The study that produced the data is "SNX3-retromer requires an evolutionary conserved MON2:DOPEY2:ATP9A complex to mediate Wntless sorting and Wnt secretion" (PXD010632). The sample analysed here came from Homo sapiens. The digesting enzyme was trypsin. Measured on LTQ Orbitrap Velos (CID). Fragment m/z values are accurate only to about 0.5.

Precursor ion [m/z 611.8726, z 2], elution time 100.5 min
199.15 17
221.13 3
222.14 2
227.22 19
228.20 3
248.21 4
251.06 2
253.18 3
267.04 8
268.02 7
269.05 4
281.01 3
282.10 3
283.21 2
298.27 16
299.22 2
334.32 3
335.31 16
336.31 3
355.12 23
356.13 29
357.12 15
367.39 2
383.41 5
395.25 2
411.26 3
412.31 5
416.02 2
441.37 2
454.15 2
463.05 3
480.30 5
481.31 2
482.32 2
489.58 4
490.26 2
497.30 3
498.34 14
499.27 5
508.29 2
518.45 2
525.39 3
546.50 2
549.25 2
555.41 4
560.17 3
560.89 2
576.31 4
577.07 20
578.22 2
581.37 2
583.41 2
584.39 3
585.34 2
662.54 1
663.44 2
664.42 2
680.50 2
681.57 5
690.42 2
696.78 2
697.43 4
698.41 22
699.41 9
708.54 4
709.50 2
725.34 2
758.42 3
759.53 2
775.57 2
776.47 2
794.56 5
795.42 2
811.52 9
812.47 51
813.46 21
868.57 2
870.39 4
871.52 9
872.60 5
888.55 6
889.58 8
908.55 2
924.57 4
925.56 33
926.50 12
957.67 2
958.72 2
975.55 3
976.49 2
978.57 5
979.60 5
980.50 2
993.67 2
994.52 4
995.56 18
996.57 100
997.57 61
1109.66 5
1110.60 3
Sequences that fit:
1. LLALNSLYSPK[+4.0251] (99%)
Chemical formula: C57H91[2H]4N13O16
Precursor error: +2.9 ppm
Intensity explained: 64%
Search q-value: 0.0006
Stretches of unproven order: S6-L7, P10-K11
Ion assignments: y2 at 248.21, y3 at 335.31, y4 at 498.34, y6 at 698.41, y7 at 812.47, y8 at 925.56, y9 at 996.57, y10 at 1109.66, y10^2 at 555.41, b2 at 227.22, b3 at 298.27, b4 at 411.26, b5 at 525.39, b8 at 888.55, b9 at 975.55, y4-H2O at 480.30, y6-H2O at 680.50, y7-H2O at 794.56, y8-NH3 at 908.55, y9-H2O at 978.57, y9-NH3 at 979.60, b5-NH3 at 508.29, b7-NH3 at 708.54, b8-NH3 at 871.52, a2 at 199.15, a4 at 383.41, a6 at 584.39, y4 isotope at 499.27, y6 isotope at 699.41, b7-NH3 isotope at 709.50, y7 isotope at 813.46, b8-NH3 isotope at 872.60, y8 isotope at 926.50, b9 isotope at 976.49, y9-NH3 isotope at 980.50, y9 isotope at 997.57, y10 isotope at 1110.60